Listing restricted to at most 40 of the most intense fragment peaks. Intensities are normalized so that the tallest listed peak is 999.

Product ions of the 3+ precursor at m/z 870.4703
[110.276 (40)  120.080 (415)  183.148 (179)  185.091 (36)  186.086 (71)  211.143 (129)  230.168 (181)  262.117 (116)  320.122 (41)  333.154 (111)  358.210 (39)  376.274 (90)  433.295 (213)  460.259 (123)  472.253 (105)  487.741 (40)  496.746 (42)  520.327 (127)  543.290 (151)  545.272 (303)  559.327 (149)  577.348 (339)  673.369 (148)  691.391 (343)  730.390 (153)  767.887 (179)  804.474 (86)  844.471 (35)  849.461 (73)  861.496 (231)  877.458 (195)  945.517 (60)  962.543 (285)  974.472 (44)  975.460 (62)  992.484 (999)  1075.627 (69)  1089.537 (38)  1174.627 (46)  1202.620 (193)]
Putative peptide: (tmt)-TEVNGFDPLFNAITGLNGSGK(tmt) (99%)
PTMs: a TMT 6/10/11-plex tag on the N-terminus and a TMT 6/10/11-plex tag on K21 | Molecular formula: C111[13C]8H187N27[15N]2O36 | Monoisotopic mass: 2608.3903 Da | Precursor mass error: -0.5 ppm | Share of listed intensity explained: 90% | Cleavages seen: 17 of 20 | Protein match: Structural maintenance of chromosomes protein 2 (SMC2, O95347) | Position in protein: 18-38 | Residues whose order the peaks leave open: T1-E2, F10-A12
Marked peaks: {"120.080": "immonium F", "183.148": "int PL-CO", "186.086": "int NA", "211.143": "int PL", "230.168": "tag ion", "262.117": "int FN", "320.122": "int GFD", "333.154": "int FNA", "358.210": "int PLF", "376.274": "y1", "433.295": "y2", "460.259": "b2", "472.253": "int PLFN", "520.327": "y3", "543.290": "int PLFNA", "559.327": "b3", "577.348": "y4", "673.369": "b4", "691.391": "y5", "730.390": "b5", "804.474": "y6", "844.471": "y7-NH3", "849.461": "a6", "861.496": "y7", "877.458": "b6", "945.517": "y8-NH3", "962.543": "y8", "974.472": "b7-H2O", "975.460": "b7-NH3", "992.484": "b7", "1075.627": "y9", "1089.537": "b8", "1174.627": "a9", "1202.620": "b9"}

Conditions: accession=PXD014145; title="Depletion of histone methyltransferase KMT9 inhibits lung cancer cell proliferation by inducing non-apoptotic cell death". Sample: Homo sapiens. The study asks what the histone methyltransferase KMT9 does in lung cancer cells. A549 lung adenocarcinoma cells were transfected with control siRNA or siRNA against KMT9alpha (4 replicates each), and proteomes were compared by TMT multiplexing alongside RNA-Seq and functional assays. Sample details: strain: A549; material: cells; time: 3 days after transfection; medium: DMEM with 10% fetal calf serum; mixed conditions: siControl and siKMT9alpha knock-down, 4 replicates each. The proteins underwent trypsin digestion. Acquired on Q Exactive with HCD.